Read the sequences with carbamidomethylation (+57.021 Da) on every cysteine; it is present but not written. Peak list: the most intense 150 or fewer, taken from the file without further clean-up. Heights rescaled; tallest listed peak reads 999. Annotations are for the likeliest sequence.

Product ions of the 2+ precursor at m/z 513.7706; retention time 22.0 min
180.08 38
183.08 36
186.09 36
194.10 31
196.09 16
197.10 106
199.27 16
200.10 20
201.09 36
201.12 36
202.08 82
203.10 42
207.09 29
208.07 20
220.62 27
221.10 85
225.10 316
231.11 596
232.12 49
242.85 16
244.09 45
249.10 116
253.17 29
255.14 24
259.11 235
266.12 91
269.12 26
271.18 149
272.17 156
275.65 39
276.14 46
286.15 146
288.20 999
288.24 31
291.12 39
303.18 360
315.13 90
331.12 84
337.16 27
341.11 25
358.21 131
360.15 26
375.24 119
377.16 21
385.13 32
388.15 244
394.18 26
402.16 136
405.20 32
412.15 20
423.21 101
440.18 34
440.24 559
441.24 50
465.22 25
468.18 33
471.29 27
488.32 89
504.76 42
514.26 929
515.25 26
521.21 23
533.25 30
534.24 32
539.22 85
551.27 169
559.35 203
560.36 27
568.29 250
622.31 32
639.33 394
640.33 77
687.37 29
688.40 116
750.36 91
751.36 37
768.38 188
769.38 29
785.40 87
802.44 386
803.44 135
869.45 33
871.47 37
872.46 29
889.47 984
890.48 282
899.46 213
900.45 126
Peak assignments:
| m/z | ion |
|---|---|
| 288.20 | y_2 +LR |
| 375.24 | y_3 +S |
| 488.32 | y_4 +I |
| 559.35 | y_5 +A |
| 688.40 | y_6 +E |
| 802.44 | y_7 +N |
| 889.47 | y_8 +S |
| 225.10 | b_2 +HS |
| 468.18 | b_4 +NE |
| 539.22 | b_5 +A |
| 271.18 | y_2-NH3 |
| 358.21 | y_3-NH3 |
| 471.29 | y_4-NH3 |
| 871.47 | y_8-H2O |
| 207.09 | b_2-H2O |
| 521.21 | b_5-H2O |
| 197.10 | a_2 |
| 504.76 | precursor-H2O(2+) |
| 183.08 | int(EA-H2O) |
| 201.09 | int(EA) |
| 201.12 | int(IS) |
| 202.08 | int(SN) |
| 244.09 | int(NE) |
| 315.13 | int(NEA) |
| 331.12 | int(SNE) |
| 402.16 | int(SNEA) |
| 560.36 | y_5 isotope |
| 803.44 | y_7 isotope |
| 890.48 | y_8 isotope |
Best match: HSNEAISLR
Estimated confidence: firm, 99%
Modifications: none; Chemical formula: C42H71N15O15; Monoisotopic mass: 1025.5254 Da; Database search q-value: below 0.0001; Source protein: Stomatin-like protein (LMXM_05_1040, E9AKL0); Precursor neutral mass: 1025.527 Da; Order not shown by the fragments: L8-R9

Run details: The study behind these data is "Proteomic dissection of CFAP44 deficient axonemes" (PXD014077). Species: Leishmania mexicana MHOM/GT/2001/U1103. Digestion enzyme: trypsin. The instrument was Q Exactive, and the fragmentation method was HCD.